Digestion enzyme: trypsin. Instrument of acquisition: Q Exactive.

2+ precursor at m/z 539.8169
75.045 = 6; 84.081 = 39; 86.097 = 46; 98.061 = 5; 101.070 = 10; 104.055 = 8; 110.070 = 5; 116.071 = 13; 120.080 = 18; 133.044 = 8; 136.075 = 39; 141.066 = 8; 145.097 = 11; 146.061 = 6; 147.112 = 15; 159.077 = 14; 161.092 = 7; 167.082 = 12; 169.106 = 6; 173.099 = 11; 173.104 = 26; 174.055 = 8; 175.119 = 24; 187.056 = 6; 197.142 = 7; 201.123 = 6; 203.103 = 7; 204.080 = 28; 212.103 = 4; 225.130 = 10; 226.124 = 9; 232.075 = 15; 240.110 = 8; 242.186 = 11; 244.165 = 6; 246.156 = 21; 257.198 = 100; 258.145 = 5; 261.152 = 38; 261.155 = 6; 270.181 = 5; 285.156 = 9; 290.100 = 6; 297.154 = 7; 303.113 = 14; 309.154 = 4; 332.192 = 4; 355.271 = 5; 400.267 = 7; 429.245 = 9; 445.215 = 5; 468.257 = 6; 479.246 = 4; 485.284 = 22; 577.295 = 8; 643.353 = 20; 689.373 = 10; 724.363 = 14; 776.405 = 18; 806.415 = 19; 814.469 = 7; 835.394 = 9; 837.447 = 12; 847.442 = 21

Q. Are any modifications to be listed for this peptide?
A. Negative.

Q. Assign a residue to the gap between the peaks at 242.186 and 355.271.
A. The spacing of 113.085 matches leucine or isoleucine (L/I), whose residue mass is 113.084.

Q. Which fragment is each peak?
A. 86.097 (L/I immonium); 84.081 (K-NH3 immonium); 120.080 (F immonium); 147.112 (y1); 724.363 (y7); 837.447 (y8); 242.186 (b2); 577.295 (y6); 261.155 (y2); 355.271 (b3); 332.192 (y3)

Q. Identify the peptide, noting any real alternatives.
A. LKIFSGTANK
Chance of being right: 0.99

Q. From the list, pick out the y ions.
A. y1, y2, y3, y6, y7 and y8.